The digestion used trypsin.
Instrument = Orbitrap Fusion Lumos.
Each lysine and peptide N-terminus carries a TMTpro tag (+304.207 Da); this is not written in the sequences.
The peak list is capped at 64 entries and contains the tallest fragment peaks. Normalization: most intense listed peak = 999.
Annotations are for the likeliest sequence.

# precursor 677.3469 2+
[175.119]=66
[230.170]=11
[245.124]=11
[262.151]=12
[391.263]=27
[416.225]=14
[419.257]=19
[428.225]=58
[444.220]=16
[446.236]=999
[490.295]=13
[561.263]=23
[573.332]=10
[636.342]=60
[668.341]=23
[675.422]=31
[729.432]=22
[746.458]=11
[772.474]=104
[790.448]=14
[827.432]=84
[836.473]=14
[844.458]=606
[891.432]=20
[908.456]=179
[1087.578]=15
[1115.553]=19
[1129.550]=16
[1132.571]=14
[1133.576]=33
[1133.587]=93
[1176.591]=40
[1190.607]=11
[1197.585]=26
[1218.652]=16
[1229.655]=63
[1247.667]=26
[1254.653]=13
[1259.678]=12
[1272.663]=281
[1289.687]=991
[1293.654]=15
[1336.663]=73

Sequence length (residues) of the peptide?
Residues: 9.

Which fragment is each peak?
mz,ion
446.236,y4
844.458,b5-64
908.456,b5
175.119,y1
428.225,y4-18
391.263,a1
561.263,y5
668.341,precursor-18^2
729.432,b4-64
891.432,b5-17
419.257,b1
490.295,b2
262.151,y2
245.124,y2-17
573.332,b3-64

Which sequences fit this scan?
NAM(+15.99)RDPSSR (99%)

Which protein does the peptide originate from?
Meprin A subunit alpha (Mep1a, P28825), residues 65 to 73.